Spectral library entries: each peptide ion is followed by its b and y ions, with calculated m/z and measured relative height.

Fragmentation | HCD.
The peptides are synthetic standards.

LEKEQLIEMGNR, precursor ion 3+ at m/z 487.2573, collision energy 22
175.119 [2] [y_1]
239.116 [4] [y_4++]
243.134 [10] [b_2]
289.162 [2] [y_2]
303.637 [4] [y_5++]
314.669 [2] [b_5++]
346.183 [25] [y_3]
360.179 [8] [y_6++]
371.211 [20] [b_6++]
416.721 [1] [y_7++]
427.753 [13] [b_7++]
477.224 [42] [y_4]
492.274 [11] [b_8++]
500.271 [2] [b_4]
557.794 [2] [b_9++]
606.266 [100] [y_5]
609.319 [24] [y_10++]
628.330 [9] [b_5]
673.840 [19] [y_11++]
719.350 [15] [y_6]
741.414 [53] [b_6]
832.435 [1] [y_7]
854.498 [8] [b_7]
983.541 [5] [b_8]

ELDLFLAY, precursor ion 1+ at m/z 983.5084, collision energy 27
243.134 [16] [b_2]
253.118 [16] [y_2]
358.161 [64] [b_3]
366.202 [7] [y_3]
471.245 [74] [b_4]
513.271 [20] [y_4]
618.313 [100] [b_5]
731.397 [45] [b_6]
802.435 [24] [b_7]

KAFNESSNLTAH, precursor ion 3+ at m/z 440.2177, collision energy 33
156.077 [100] [y_1]
200.139 [7] [b_2]
227.114 [25] [y_2]
328.162 [21] [y_3]
347.208 [6] [b_3]
441.246 [10] [y_4]
461.251 [6] [b_4]
555.289 [6] [y_5]
590.293 [7] [b_5]
642.321 [5] [y_6]
677.325 [2] [b_6]
729.353 [2] [y_7]
764.357 [1] [b_7]

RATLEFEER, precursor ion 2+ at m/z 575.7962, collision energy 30
175.119 [55] [y_1]
304.162 [100] [y_2]
433.204 [1] [y_3]
442.277 [5] [b_4]
571.320 [41] [b_5]
580.273 [23] [y_4]
709.315 [7] [y_5]
718.388 [15] [b_6]
822.399 [6] [y_6]
847.431 [96] [b_7]
923.447 [14] [y_7]
976.473 [38] [b_8]
994.484 [29] [y_8]

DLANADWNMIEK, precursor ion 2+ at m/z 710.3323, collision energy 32
147.113 [18] [y_1]
229.118 [100] [b_2]
276.155 [17] [y_2]
300.155 [20] [b_3]
389.239 [19] [y_3]
414.198 [7] [b_4]
468.218 [3] [y_7++]
485.235 [13] [b_5]
520.280 [18] [y_4]
634.323 [23] [y_5]
820.402 [45] [y_6]
900.385 [2] [b_8]
935.429 [48] [y_7]
1006.466 [42] [y_8]
1120.509 [42] [y_9]
1191.546 [33] [y_10]

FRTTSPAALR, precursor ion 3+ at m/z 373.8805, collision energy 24
175.119 [11] [y_1]
264.169 [100] [y_5++]
288.203 [12] [y_2]
297.156 [2] [b_5++]
304.177 [3] [b_2]
307.685 [2] [y_6++]
345.682 [6] [b_6++]
359.240 [65] [y_3]
405.224 [2] [b_3]
430.277 [76] [y_4]
506.272 [17] [b_4]
527.330 [74] [y_5]
593.304 [82] [b_5]
614.362 [3] [y_6]
761.394 [4] [b_7]

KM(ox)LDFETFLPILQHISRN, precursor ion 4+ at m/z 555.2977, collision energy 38
133.061 [4] [y_1]
195.114 [2] [b_3++]
276.138 [4] [b_2]
289.162 [3] [y_2]
313.672 [14] [y_5++]
359.877 [11] [y_9+++]
376.194 [30] [y_3]
377.701 [3] [y_6++]
389.222 [5] [b_3]
390.683 [1] [b_6++]
434.243 [23] [y_7++]
441.207 [1] [b_7++]
489.278 [28] [y_4]
490.785 [17] [y_8++]
504.249 [16] [b_4]
539.312 [100] [y_9++]
595.854 [11] [y_10++]
626.337 [53] [y_5]
651.317 [20] [b_5]
669.388 [2] [y_11++]
754.395 [40] [y_6]
780.360 [15] [b_6]
867.480 [53] [y_7]
881.407 [13] [b_7]
980.564 [12] [y_8]
1028.476 [9] [b_8]
1077.616 [17] [y_9]

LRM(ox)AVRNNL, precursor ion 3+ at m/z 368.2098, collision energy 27
132.102 [8] [y_1]
209.118 [6] [b_3++]
244.636 [3] [b_4++]
270.192 [8] [b_2]
372.221 [7] [b_6++]
417.228 [6] [b_3]
429.242 [27] [b_7++]
486.264 [100] [b_8++]
488.265 [10] [b_4]
495.269 [3] [y_8++]
516.289 [8] [y_4]
587.333 [1] [b_5]

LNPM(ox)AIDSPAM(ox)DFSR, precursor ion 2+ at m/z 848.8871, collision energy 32
175.119 [7] [y_1]
228.134 [18] [b_2]
262.151 [6] [y_2]
325.187 [3] [b_3]
409.219 [24] [y_3]
420.189 [2] [y_7++]
472.222 [4] [b_4]
524.246 [9] [y_4]
543.260 [11] [b_5]
613.280 [4] [y_11++]
656.344 [6] [b_6]
686.797 [3] [y_12++]
735.324 [100] [y_13++]
742.319 [3] [y_6]
839.372 [46] [y_7]
926.404 [61] [y_8]
1041.431 [83] [y_9]
1154.515 [32] [y_10]
1225.552 [46] [y_11]
1372.587 [4] [y_12]
1469.640 [4] [y_13]

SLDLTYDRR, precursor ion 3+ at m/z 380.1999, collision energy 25
166.114 [8] [y_2++]
175.119 [3] [y_1]
201.123 [14] [b_2]
305.159 [2] [y_4++]
316.150 [2] [b_3]
331.220 [9] [y_2]
355.683 [5] [y_5++]
412.225 [29] [y_6++]
469.738 [100] [y_7++]
526.280 [8] [y_8++]
693.345 [3] [b_6]

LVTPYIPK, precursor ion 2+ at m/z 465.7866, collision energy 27
147.113 [2] [y_1]
213.160 [54] [b_2]
244.166 [40] [y_2]
309.186 [16] [y_5++]
314.207 [11] [b_3]
357.250 [6] [y_3]
359.710 [25] [y_6++]
520.313 [7] [y_4]
574.324 [3] [b_5]
617.366 [42] [y_5]
718.413 [100] [y_6]
817.482 [11] [y_7]